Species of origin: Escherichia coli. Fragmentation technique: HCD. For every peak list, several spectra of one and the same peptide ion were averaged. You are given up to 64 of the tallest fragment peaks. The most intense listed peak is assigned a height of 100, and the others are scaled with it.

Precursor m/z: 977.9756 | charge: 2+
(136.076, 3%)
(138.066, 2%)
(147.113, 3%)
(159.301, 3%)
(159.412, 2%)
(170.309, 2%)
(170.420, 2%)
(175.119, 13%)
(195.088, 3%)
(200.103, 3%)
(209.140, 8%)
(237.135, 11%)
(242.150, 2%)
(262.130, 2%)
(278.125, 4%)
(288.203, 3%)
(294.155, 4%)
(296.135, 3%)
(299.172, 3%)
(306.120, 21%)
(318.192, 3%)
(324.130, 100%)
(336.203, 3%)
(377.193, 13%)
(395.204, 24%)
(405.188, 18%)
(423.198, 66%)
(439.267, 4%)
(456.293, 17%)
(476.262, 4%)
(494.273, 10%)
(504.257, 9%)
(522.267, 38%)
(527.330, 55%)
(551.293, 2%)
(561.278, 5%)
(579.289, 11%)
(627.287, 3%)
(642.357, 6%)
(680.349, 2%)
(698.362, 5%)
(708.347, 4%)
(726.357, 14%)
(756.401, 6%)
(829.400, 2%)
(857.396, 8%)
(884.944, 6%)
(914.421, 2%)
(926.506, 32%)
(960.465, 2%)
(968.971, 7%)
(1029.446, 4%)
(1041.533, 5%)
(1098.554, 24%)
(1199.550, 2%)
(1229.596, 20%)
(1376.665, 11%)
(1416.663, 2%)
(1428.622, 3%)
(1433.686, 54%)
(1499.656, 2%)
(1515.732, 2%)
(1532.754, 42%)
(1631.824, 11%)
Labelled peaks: y1 +R at 175.119, y2 +L at 288.203, y4 +PA at 456.293, y5 +A at 527.330, y6 +D at 642.357, y7 +N at 756.401, y9 +GI at 926.506, y10 +D at 1041.533, y11 +G at 1098.554, y12 +M at 1229.596, y13 +F at 1376.665, y14 +G at 1433.686, y15 +V at 1532.754, y16 +V at 1631.824, y17(2+) +H at 884.944, b3 +EGH at 324.130, b4 +V at 423.198, b5 +V at 522.267, b6 +G at 579.289, b7 +F at 726.357, b8 +M at 857.396, b9 +G at 914.421, b10 +D at 1029.446, b12 +GI at 1199.550, b14 +ND at 1428.622, b15 +A at 1499.656, y4-17 at 439.267, y14-17 at 1416.663, y15-17 at 1515.732, b3-18 at 306.120, b4-18 at 405.188, b5-18 at 504.257, b6-18 at 561.278, b7-18 at 708.347, a3 at 296.135, a4 at 395.204, a5 at 494.273, a6 at 551.293, a7 at 698.362, a8 at 829.400, parent-18(2+) at 968.971, GH internal at 195.088, HV-28 internal at 209.140, HV internal at 237.135, GHV internal at 294.155, HVV internal at 336.203
Candidate: EGHVVGFMGDGINDAPALR
Confidence in the match: 99%
Next best: n/a
Chemical formula: C84H131N25O27S
Theoretical neutral mass: 1953.9367 Da
Matched intensity: 92%
Backbone bonds with an ion: 15 of 18
Protein match: Magnesium-transporting ATPase, P-type 1 (mgtA, P0ABB8)
Organism: Escherichia coli